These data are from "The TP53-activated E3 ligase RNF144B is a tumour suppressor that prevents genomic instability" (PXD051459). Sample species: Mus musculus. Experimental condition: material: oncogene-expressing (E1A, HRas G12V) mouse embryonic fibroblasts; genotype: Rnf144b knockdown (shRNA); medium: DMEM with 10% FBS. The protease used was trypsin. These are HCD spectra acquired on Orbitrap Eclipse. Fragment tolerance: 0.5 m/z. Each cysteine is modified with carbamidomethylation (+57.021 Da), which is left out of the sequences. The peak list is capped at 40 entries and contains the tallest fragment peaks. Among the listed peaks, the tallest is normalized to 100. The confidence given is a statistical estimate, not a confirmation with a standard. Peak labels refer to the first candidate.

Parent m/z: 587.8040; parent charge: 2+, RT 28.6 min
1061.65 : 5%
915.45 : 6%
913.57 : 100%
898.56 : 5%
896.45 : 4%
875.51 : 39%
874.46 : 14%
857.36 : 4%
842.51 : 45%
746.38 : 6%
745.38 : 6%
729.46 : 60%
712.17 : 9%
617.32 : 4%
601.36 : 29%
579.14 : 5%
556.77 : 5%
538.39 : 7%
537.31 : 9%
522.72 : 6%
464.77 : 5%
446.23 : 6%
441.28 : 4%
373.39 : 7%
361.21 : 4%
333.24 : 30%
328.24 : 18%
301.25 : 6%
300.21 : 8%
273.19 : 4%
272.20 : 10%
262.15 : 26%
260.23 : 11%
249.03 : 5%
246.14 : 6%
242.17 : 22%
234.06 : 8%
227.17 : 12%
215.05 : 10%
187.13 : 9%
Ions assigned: {"y2": 246.14, "y5": 601.36, "y6": 729.46, "y7": 842.51, "y8": 913.57, "y9 2+": 537.31, "b2": 262.15, "b3": 333.24, "b4": 446.23, "y8-NH3": 896.45, "a2": 234.06}
Rank 1: TCAIQNQLAR
P(correct): 99%
Alternative assignments: none
Mods: only the fixed ones; Molecular formula: C47H83N17O16S; Calculated monoisotopic mass: 1173.5924 Da; Error: +0.9 ppm; Bond coverage: 6 of 9; Peptide ends: one end was not made by the enzyme